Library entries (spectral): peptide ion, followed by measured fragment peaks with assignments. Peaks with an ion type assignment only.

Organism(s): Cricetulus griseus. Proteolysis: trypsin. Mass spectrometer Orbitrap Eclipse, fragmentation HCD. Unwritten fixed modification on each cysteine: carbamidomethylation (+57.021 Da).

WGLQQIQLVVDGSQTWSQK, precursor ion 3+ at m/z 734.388
159.092 31 immonium W
362.204 28 y3
613.313 32 b5
649.332 28 y5
726.393 24 b6
854.452 58 b7
921.442 53 y8
967.538 53 b8
1036.471 100 y9
1066.610 21 b9
1135.539 83 y10
Match confidence: 99%

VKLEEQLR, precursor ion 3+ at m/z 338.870
102.055 17 immonium E
158.093 21 y1-NH3
175.119 100 y1
215.140 10 int. LE-CO
228.171 10 b2
242.187 10 int. KL
243.135 9 int. LE
271.177 10 y2-NH3
288.204 57 y2
399.235 51 y3-NH3
416.263 33 y3
449.755 16 y7-NH3^2
458.268 11 y7^2
527.296 14 y4-H2O
528.278 10 y4-NH3
545.306 22 y4
656.338 20 y5-H2O
657.324 21 y5-NH3
674.348 40 y5
769.422 9 y6-H2O
770.408 18 y6-NH3
787.432 33 y6
Match confidence: 99%